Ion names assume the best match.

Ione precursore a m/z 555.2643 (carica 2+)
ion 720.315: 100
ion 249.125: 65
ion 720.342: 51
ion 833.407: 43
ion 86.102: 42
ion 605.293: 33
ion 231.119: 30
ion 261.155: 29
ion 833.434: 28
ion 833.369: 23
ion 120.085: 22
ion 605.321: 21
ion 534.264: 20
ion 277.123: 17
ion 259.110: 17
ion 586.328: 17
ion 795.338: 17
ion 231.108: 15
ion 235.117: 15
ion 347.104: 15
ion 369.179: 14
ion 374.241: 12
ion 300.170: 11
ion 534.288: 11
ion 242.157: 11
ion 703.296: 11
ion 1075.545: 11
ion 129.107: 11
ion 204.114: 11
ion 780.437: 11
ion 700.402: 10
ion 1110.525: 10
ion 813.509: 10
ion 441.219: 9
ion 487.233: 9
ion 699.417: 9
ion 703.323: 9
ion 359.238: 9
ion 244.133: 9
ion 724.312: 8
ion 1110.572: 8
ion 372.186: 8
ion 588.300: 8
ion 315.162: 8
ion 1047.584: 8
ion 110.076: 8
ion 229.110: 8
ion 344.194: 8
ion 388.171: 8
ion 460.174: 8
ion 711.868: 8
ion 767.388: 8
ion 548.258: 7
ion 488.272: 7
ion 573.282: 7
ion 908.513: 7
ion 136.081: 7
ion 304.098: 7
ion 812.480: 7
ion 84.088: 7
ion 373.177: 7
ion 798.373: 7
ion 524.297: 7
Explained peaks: y2-NH3 = 244.133, a2 = 249.125, b2-H2O = 259.110, y2 = 261.155, b2 = 277.123, int(DAC(cam)) = 347.104, b3-H2O = 372.186, y3 = 374.241, y4 = 534.264, y6-NH3 = 703.296, y6 = 720.342, y7 = 833.407
Call: EFIDAC(cam)LNK
Estimated probability: 98%
Modifications: carbamidomethylation on C6 | Formula: C48H76N12O16S | Backbone bonds with an ion: 5 of 8 | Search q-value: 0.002 | Source protein: Serine/threonine-protein kinase 26 (STK26, Q9P289) | Protein's organism: Homo sapiens | Measured neutral mass: 1108.514 Da

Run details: The sample was obtained from Homo sapiens. The sample: strain: induced pluripotent stem cell line 606A1, passage 46; material: cell lysate. Protease used: trypsin. MS instrument: TripleTOF 5600.